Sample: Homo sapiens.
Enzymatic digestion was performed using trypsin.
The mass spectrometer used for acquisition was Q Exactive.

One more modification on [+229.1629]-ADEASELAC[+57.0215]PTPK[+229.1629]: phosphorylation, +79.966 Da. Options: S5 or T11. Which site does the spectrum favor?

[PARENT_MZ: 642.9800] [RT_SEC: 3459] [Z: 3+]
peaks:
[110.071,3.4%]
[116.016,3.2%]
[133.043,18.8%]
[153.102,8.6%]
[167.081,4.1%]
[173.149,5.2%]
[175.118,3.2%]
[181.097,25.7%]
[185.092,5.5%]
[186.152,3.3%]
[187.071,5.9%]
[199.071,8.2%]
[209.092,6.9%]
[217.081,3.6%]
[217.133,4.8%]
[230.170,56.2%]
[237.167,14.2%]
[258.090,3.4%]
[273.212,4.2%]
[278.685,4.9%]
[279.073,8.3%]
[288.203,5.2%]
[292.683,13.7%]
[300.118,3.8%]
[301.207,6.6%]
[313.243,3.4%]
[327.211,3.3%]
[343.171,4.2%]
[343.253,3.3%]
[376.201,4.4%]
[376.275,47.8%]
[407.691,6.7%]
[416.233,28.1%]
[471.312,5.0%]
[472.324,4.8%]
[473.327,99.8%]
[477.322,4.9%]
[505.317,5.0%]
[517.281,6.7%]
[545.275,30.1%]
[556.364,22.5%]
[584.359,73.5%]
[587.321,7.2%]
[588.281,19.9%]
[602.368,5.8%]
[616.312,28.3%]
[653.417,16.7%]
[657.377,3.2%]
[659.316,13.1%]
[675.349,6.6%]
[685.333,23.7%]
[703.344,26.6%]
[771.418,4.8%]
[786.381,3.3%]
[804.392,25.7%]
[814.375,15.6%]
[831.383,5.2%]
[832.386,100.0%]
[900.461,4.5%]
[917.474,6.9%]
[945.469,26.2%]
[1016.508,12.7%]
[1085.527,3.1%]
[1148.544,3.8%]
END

A modification at T11 accounts for b5 at 703.344, b6 at 832.386 and b7 at 945.469, whereas one at S5 does not. The modification is assigned to T11: [+229.1629]-ADEASELAC[+57.0215]PT[+79.9663]PK[+229.1629].

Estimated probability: 0.99
Fragment ions: imm. C(cam) (133.04), internal-SE-H2O (199.07), internal-SE (217.08), whole tag (230.17), y2^2 (237.17), internal-C[+57.0215]P (258.09), a1 (273.21), y3-H3PO4^2 (278.69), internal-PT[+79.9663] (279.07), b1 (301.21), y4-H3PO4^2 (327.21), y4^2 (376.20), y1 (376.28), b2 (416.23), y2 (473.33), a3 (517.28), b3 (545.28), y3-H3PO4 (556.36), b4 (616.31), y4-H3PO4 (653.42), a5 (675.35), b5-H2O (685.33), b5 (703.34), a6 (804.39), b6-H2O (814.38), b6 (832.39), a7 (917.47), b7 (945.47), b8 (1016.51)